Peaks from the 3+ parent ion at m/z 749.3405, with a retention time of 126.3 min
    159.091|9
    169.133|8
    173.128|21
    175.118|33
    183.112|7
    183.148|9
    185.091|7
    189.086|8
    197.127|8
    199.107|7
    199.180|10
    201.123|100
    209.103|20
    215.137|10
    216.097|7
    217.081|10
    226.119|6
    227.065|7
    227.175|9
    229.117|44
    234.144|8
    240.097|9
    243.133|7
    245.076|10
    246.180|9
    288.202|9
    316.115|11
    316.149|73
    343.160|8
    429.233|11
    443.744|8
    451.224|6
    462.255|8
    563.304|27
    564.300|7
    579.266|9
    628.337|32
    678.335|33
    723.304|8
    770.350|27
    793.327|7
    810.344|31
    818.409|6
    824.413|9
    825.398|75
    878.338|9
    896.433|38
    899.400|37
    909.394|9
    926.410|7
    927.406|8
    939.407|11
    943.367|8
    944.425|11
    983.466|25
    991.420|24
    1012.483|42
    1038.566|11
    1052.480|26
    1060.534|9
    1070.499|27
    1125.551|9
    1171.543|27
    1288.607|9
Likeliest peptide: DLNSQADSLMTSSAFDTSQ[Deamidated]VK [probable]
Modifications: deamidation on Q19
Formula: C92H148N24O39S
Calculated mass: 2245.0056 Da
Protein match: Spectrin alpha chain, non-erythrocytic 1 (Sptan1, P16546)
Taxon: Mus musculus
Measured neutral mass: 2245.000 Da
Residues the ladder does not order: D1-L2, S4-L9, S18-Q19, V20-K21
Matched peaks:
mz,ion
246.180,y2
462.255,y4
563.304,y5
678.335,y6
825.398,y7
896.433,y8
983.466,y9
1070.499,y10
1171.543,y11
229.117,b2
343.160,b3
944.425,b9
1052.480,y10-H2O
926.410,b9-H2O
927.406,b9-NH3
201.123,a2
189.086,internal TS
216.097,internal SQ
217.081,internal DT
316.149,internal DSL

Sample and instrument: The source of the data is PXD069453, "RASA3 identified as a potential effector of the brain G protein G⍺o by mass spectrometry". Sample: Mus musculus. The study asks whether activated Gαo directly binds effector proteins in the brain. Gαo complexes were immunopurified from mouse brain lysates pretreated with GDP or GTPγS, with control IgG immunoprecipitations as negative controls, in triplicate, and analysed by LC-MS/MS to find proteins enriched with active Gαo. Sample conditions: material: whole brain lysate immunoprecipitate; treatment: anti-Gαo IP, GTPγS; dose: 100 µM nucleotide; extract: gel plug in-gel tryptic digest. Proteolysis: trypsin. The data come from Q Exactive Plus.